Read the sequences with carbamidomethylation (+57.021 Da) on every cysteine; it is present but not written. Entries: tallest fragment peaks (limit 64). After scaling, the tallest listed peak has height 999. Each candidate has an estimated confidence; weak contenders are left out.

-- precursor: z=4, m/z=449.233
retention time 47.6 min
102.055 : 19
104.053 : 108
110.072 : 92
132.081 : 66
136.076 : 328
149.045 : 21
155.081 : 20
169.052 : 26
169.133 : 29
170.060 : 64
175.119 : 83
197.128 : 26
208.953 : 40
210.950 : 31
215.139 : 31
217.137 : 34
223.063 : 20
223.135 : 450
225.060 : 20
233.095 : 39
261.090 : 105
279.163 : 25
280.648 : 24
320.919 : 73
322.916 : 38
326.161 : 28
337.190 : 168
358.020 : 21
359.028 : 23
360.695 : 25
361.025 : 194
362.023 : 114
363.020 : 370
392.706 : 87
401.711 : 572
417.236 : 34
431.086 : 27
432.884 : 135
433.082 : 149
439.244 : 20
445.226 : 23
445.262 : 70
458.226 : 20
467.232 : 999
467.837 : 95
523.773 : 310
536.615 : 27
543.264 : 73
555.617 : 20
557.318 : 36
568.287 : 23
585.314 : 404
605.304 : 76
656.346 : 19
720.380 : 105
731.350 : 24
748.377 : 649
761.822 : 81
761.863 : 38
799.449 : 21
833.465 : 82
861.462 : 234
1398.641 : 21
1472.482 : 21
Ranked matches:
* WRLEYLMELDGGRR, probability 99%
Monoisotopic mass: 1792.9043 Da | Share of listed intensity explained: 71% | From protein: Zinc finger translocation-associated protein (ZFTA, C9JLR9) | Taxon: Homo sapiens | Measured neutral mass: 1792.903 Da
Identified fragments: 102.055: imm. E; 104.053: imm. M; 136.076: imm. Y; 175.119: y1; 223.135: y4++; 233.095: int. ME-CO; 261.090: int. ME; 280.648: y5++; 326.161: b2-NH3; 337.190: y6++; 392.706: y7-H2O++; 401.711: y7++; 439.244: b3-NH3; 445.262: y4; 458.226: y8-H2O++; 467.232: y8++; 523.773: y9++; 536.615: y13+++; 543.264: y5-NH3; 557.318: a4; 568.287: b4-NH3; 585.314: b4; 605.304: y10++; 656.346: y6-NH3; 720.380: a5; 731.350: b5-NH3; 748.377: b5; 833.465: a6; 861.462: b6

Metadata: The sample analysed here came from Homo sapiens. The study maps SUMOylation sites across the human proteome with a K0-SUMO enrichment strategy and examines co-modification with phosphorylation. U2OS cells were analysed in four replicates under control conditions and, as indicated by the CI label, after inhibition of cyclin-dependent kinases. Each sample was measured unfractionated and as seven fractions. Sample conditions: strain: U2OS; material: cells; extract: SUMO-modified peptides enriched; method: Q Exactive HF, fractionated; fraction: fraction 6. The peptides come from proteins digested with trypsin. Fragmentation used: HCD.